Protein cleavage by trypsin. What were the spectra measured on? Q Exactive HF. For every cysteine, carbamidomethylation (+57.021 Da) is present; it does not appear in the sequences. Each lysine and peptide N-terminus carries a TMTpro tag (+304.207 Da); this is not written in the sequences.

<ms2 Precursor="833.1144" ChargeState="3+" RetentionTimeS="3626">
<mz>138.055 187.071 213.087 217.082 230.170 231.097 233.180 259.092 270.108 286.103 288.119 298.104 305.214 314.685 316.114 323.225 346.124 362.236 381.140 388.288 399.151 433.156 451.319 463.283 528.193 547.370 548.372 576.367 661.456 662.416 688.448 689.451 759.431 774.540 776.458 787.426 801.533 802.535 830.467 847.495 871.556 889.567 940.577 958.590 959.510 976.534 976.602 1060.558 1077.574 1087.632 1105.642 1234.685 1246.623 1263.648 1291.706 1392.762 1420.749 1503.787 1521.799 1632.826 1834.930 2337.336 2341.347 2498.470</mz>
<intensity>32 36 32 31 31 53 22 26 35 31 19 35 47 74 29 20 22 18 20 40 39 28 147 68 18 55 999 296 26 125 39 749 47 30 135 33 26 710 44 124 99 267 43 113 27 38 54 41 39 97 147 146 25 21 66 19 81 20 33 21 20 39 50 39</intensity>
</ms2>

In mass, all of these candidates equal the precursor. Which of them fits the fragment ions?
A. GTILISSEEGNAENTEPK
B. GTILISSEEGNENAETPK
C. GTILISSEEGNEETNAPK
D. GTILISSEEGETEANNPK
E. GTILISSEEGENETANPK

Final answer: D, GTILISSEEGETEANNPK. Ion matches (b and y): 13 for A, 13 for B, 13 for C, 19 for D and 16 for E.

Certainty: confident
Marked peaks:
- y2, 548.372
- b4, 689.451
- b5, 802.535
- b3, 576.367
- b6, 889.567
- y1, 451.319
- b8, 1105.642
- b9, 1234.685
- y4, 776.458
- y3, 662.416
- y5, 847.495
- b7-H2O, 958.590
- b6-H2O, 871.556
- b8-H2O, 1087.632
- b11, 1420.749
- b2, 463.283
- b10, 1291.706
- b7, 976.602
- internal ET, 231.097
- tag ion, 305.214
- y4-NH3, 759.431
- y5-NH3, 830.467
- y7-NH3, 1060.558
- y6, 976.534
- internal EG, 187.071
- internal GET-H2O, 270.108
- internal EEG-H2O, 298.104
- b12, 1521.799
- internal ET-H2O, 213.087
- internal SE, 217.082
- a5, 774.540
- internal EEG, 316.114
- internal SSEE, 433.156
- y6-NH3, 959.510
- internal EE, 259.092
- a4, 661.456
- y9-NH3, 1246.623
- internal SEE, 346.124
- y9, 1263.648
- b13-H2O, 1632.826
- b12-H2O, 1503.787
- a11, 1392.762
- internal GET, 288.119
- b1, 362.236